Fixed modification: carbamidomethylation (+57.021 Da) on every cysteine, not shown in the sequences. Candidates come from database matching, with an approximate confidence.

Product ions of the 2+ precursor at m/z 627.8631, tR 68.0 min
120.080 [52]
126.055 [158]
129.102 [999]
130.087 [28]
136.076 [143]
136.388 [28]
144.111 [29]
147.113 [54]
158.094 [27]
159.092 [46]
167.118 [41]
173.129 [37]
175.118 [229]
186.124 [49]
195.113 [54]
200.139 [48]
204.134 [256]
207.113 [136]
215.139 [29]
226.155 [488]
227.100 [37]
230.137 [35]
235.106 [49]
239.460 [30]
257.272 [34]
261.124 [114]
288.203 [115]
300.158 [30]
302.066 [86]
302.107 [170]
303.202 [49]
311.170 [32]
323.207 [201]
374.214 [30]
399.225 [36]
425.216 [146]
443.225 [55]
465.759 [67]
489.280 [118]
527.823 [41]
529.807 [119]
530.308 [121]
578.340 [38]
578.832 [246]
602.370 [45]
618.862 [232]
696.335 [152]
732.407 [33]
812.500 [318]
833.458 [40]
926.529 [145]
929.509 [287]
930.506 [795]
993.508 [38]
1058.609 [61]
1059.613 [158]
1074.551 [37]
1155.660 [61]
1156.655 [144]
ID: EAKNPILWVGK
How sure: near certain, 99%
PTMs: none | Molecular formula: C59H95N15O15 | Calculated mass: 1253.7132 Da | Error: -1.2 ppm | Intensity explained: 33% | Bonds covered: 7 of 10 | Species: Liquorilactobacillus hordei | Order taken from the database: E1-A2, K3-N4, P5-I6
Fragment annotation: 129.102 = y1-H2O | 130.087 = y1-NH3 | 147.113 = y1 | 159.092 = immonium W | 186.124 = y2-H2O | 204.134 = y2 | 303.202 = y3 | 311.170 = b3-H2O | 425.216 = b4-H2O | 443.225 = b4 | 489.280 = y4 | 527.823 = y9 2+ | 602.370 = y5 | 618.862 = precursor-H2O 2+ | 812.500 = y7

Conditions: Conditions of this sample: organism: Liquorilactobacillus hordei; strain: TMW 1.1822; material: whole culture cells; treatment: none (single culture); time: 10 hour; medium: water kefir medium. Proteins were proteolysed with trypsin. Setup: Q Exactive HF, HCD.